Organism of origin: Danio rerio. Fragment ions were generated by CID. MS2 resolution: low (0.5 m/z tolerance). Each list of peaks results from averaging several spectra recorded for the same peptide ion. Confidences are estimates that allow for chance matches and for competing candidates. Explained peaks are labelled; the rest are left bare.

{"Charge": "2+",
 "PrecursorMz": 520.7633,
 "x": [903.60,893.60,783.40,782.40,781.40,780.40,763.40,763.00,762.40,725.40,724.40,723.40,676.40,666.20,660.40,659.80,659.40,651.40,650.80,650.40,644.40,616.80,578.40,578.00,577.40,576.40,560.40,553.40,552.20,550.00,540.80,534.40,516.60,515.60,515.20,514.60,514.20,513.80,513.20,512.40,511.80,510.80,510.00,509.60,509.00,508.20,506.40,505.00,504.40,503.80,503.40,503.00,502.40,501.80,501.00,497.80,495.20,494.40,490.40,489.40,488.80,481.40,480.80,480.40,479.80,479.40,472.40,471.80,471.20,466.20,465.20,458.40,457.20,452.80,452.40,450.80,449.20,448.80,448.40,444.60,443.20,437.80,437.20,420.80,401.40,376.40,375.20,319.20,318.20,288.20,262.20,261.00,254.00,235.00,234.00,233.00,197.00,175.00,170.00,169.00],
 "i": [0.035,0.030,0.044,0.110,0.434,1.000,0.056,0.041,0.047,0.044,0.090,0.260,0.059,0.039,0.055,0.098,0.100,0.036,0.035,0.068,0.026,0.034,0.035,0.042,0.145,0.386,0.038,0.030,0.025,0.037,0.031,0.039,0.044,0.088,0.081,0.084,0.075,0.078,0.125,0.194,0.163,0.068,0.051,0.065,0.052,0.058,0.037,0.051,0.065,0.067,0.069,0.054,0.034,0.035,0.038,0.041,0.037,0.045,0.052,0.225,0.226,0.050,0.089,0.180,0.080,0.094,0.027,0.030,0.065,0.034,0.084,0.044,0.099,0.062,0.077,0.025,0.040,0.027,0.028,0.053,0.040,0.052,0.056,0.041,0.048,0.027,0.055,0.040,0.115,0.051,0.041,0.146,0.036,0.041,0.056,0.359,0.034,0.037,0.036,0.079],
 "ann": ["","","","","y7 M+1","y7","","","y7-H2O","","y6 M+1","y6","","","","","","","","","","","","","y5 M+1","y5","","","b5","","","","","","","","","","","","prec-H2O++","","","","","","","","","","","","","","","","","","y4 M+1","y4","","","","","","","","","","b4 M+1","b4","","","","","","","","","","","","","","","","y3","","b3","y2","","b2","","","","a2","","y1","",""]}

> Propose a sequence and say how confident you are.
  M(ox)IGFSNSIR [99%]

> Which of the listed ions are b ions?
b2, b3, b4 and b5.

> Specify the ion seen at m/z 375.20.
m/z 375.20, ion y3, the last 3 residues (SIR), charge 1+.